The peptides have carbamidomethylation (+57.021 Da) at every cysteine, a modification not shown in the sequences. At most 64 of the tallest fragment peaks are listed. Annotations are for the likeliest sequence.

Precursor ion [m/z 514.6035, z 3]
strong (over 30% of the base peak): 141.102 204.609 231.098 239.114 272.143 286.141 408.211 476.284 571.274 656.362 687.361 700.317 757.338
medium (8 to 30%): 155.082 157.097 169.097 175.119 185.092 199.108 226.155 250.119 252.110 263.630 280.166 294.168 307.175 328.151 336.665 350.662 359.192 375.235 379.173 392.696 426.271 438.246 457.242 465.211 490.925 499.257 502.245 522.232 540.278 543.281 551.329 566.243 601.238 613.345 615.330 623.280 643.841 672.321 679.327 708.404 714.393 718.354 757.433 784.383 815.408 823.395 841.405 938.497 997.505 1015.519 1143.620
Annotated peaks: 231.098: y2 +PD, 359.192: y3 +K, 656.362: y6 +PTV, 938.497: y9 +GPQ, 615.330: y11 2+ +YK, 643.841: y12 2+ +G, 687.361: y13 2+ +S, 490.925: y14 3+ +P, 169.097: b2 +AP, 141.102: a2, 426.271: internal PTVK
Rank 1: APSGYKGPQPTVKPD (near certain, 99%)
Molecular formula: C69H108N18O22
Share of listed intensity explained: 23%
Bond coverage: 8 of 14
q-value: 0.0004
Protein match: E3 ubiquitin-protein ligase DTX4 (Dtx4, Q6PDK8)
Residues: 415-429
Organism: Mus musculus

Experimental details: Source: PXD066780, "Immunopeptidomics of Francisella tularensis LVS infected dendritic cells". Data were acquired on peptides that had not been treated with a protease. Spectrometer: Q Exactive.